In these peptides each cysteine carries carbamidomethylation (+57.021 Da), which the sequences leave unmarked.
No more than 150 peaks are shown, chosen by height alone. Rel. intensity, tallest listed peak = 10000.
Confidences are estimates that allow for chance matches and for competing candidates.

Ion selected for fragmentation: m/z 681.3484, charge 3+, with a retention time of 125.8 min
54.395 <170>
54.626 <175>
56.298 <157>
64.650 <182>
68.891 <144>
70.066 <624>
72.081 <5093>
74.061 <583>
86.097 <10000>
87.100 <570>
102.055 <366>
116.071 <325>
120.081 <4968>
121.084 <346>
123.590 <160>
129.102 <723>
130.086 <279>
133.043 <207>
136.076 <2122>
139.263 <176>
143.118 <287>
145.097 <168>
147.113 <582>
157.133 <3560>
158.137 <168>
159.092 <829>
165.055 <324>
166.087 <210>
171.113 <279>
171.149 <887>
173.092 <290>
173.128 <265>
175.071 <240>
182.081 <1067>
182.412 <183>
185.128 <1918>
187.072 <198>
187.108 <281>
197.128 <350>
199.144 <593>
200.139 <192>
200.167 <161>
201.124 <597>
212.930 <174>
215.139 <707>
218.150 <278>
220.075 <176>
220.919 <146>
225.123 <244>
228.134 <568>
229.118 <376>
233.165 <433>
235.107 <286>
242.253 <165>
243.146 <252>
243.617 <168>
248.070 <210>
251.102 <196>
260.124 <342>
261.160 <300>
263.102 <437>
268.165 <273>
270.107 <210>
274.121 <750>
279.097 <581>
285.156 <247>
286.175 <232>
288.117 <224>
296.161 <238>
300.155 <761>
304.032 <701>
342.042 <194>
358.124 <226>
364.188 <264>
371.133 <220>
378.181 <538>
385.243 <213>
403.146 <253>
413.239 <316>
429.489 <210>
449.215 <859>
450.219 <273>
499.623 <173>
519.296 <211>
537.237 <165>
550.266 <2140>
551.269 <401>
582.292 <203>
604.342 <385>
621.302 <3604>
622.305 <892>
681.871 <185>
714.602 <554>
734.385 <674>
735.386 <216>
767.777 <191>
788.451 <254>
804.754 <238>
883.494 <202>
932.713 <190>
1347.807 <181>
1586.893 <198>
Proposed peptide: AIDINKEVYDFLATACAK [99%]
PTMs: only the fixed ones; Calculated monoisotopic mass: 2041.0190 Da; Error: +2.1 ppm; Cleavages seen: 11 of 17; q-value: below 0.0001; Source protein: Aconitate hydratase, mitochondrial (CNAG_01137, J9VL89); Order taken from the database: A1-I2, N5-V8, Y9-F11
Fragment ions:
* 72.081 = immonium V
* 74.061 = y1 2+
* 86.097 = immonium L/I
* 87.100 = immonium L/I 13C
* 102.055 = immonium E
* 120.081 = immonium F
* 121.084 = immonium F 13C
* 129.102 = y1-H2O
* 130.086 = y1-NH3
* 133.043 = immonium C(cam)
* 136.076 = immonium Y
* 145.097 = int. AT-CO
* 147.113 = y1
* 157.133 = a2
* 158.137 = a2 13C
* 173.092 = int. AT
* 185.128 = b2
* 200.139 = y2-H2O
* 201.124 = y2-NH3
* 218.150 = y2
* 228.134 = int. IN
* 229.118 = int. ID
* 233.165 = int. FL-CO
* 235.107 = int. DF-CO
* 243.146 = int. NK
* 251.102 = int. YD-CO
* 261.160 = int. FL
* 263.102 = int. DF
* 268.165 = int. LAT-H2O
* 279.097 = int. YD
* 286.175 = int. LAT
* 300.155 = b3
* 378.181 = y3
* 385.243 = a4
* 413.239 = b4
* 449.215 = y4
* 450.219 = y4 13C
* 550.266 = y5
* 551.269 = y5 13C
* 621.302 = y6
* 622.305 = y6 13C
* 734.385 = y7
* 735.386 = y7 13C
* 883.494 = b8

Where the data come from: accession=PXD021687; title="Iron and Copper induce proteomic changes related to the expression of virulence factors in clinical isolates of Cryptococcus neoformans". The origin of the sample is Cryptococcus neoformans VNI. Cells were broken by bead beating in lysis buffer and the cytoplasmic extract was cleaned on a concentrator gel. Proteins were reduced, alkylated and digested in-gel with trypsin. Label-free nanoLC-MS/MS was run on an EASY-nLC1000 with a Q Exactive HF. Protease for the digest: trypsin. MS/MS acquired on Q Exactive HF.